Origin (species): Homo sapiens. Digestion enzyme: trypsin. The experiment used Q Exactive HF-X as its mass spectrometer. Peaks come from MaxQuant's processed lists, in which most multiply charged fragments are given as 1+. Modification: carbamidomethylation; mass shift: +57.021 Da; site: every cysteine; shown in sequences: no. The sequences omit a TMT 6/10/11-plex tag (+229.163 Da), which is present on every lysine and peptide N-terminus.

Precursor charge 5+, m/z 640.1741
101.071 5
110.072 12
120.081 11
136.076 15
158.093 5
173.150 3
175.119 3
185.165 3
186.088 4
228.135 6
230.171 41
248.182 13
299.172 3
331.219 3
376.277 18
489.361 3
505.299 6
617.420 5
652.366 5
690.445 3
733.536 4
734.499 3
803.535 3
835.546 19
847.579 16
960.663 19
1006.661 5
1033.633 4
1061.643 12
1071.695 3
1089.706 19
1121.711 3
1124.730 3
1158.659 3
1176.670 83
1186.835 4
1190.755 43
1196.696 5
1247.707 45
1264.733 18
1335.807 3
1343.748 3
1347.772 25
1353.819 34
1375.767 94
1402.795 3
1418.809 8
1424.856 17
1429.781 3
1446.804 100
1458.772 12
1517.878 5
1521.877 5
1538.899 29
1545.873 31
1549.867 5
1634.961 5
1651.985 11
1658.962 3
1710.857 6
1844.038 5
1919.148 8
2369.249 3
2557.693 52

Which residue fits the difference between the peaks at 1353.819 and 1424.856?
Here the gap is 71.037, a match for alanine (A) with its residue mass of 71.037.

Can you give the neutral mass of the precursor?
The calculation (m/z − 1.00728) × 5 returns 3195.834 Da.

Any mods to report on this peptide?
No, none to report.

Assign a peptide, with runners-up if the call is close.
FKTPEDAQAVINAYTEINKK
How sure: high

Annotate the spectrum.
  1446.804 b9
  1375.767 b8
  1176.670 b6
  1247.707 b7
  1190.755 y6
  230.171 whole tag
  1353.819 y7
  1545.873 b10
  1538.899 y9
  1347.772 a8
  960.663 y4
  1089.706 y5
  835.546 b3
  376.277 y1
  1424.856 y8
  847.579 y3
  136.076 immonium Y
  1061.643 b5
  1651.985 y10
  120.081 immonium F
  1418.809 a9
  228.135 int. IN
  1521.877 y9-NH3
  101.071 immonium Q
  1634.961 y10-NH3
  1517.878 a10
  1844.038 b13
  158.093 int. NA-CO
  186.088 int. NA
  733.536 y2
  1335.807 y7-H2O
  1658.962 b11
  299.172 int. QAV
  1429.781 b9-NH3
  1071.695 y5-H2O
  1158.659 b6-H2O
  734.499 b2

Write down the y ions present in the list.
y1, y2, y3, y4, y5, y6, y7, y8, y9 and y10.

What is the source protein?
La-related protein 7 (LARP7, Q4G0J3), residues 497 to 516.